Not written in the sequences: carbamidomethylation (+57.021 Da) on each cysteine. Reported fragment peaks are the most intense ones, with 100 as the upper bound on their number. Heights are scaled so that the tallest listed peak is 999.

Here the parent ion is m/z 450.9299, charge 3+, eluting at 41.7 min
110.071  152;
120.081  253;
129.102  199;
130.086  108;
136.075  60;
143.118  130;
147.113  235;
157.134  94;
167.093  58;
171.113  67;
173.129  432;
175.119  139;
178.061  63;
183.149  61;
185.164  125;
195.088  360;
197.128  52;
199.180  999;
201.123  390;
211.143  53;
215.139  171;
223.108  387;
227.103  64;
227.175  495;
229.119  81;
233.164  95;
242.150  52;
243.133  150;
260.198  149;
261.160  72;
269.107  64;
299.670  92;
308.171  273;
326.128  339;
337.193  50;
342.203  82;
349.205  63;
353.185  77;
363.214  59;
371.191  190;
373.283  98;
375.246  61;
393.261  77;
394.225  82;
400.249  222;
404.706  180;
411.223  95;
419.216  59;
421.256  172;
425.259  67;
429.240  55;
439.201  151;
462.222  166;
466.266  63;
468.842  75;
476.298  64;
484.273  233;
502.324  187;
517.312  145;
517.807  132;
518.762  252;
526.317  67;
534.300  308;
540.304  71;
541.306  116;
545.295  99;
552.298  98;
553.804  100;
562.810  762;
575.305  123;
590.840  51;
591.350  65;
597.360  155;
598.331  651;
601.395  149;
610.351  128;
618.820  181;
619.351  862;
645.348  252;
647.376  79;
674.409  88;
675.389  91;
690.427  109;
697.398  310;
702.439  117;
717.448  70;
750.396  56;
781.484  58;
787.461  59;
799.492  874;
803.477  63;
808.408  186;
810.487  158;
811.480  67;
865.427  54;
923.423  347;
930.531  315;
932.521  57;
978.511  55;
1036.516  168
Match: LLGHMPTVELLK (90%)
Precursor mass error: -4.6 ppm; Intensity explained: 45%; Backbone bonds with an ion: 11 of 11; Order taken from the database: none
Peak identities:
110.07 immonium H
129.10 y1-H2O
130.09 y1-NH3
147.11 y1
199.18 a2
227.18 b2
260.20 y2
308.17 internal-LGH
326.13 internal-GHM
342.20 internal-VEL
373.28 y3
393.26 a4
400.25 y7^2
421.26 b4
502.32 y4
534.30 y9^2
540.30 internal-PTVEL
552.30 b5
553.80 y10-H2O^2
562.81 y10^2
601.40 y5
610.35 y11-H2O^2
619.35 y11^2
702.44 y6
750.40 b7
781.48 y7-H2O
799.49 y7
930.53 y8
978.51 b9
Probable second peptide in the scan: GLEQLLVGGSHLK, 3+, precursor 450.93. Ions: b2 171.11, y5 541.31, y6 598.33, y7 697.40, y8 810.49

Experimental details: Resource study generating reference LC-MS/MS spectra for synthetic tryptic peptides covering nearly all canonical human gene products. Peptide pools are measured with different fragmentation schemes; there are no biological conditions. Sample details: run type: standard. Fragmented by HCD. Sample: chemically synthesised peptides.